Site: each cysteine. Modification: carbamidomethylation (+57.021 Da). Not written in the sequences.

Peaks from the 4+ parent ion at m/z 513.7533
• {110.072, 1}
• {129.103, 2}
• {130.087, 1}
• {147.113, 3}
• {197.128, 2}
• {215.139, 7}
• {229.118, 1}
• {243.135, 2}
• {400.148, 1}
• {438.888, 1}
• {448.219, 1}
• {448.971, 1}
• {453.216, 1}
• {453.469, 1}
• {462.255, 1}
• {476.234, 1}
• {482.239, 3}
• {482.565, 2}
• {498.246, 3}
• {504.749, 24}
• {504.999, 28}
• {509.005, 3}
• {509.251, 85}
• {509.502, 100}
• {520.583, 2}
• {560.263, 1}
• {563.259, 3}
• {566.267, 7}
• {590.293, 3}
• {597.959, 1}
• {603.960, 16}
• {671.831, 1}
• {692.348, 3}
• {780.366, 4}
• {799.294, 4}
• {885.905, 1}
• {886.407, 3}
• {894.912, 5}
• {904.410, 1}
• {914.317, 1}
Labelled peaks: 509.502 is parent-NH3++++, 509.251 is parent-H2O++++, 603.960 is y15+++, 566.267 is y14+++, 215.139 is a2+, 894.912 is b15-H2O++, 780.366 is y13++, 147.113 is y1+, 692.348 is y6+, 482.239 is y12+++, 590.293 is b5-H2O+, 129.103 is y1-H2O+, 520.583 is y13+++, 243.135 is b2+, 110.072 is Imm-H, 462.255 is y4+, 130.087 is y1-NH3+, 671.831 is b11-H2O++
Best candidate: EILHN[+0.9840]TEKEQHTEDTVK
Posterior probability: 70%
Alternative assignments: EILHNTEKEQ[+0.9840]HTEDTVK (20%)
Protein: Leucine-rich repeat flightless-interacting protein 1 (LRRFIP1, Q32MZ4) | Taxon: Homo sapiens | Neutral mass: 2050.984 Da

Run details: The sample was taken from Homo sapiens. Protease for the digest: trypsin. Fragmentation by HCD.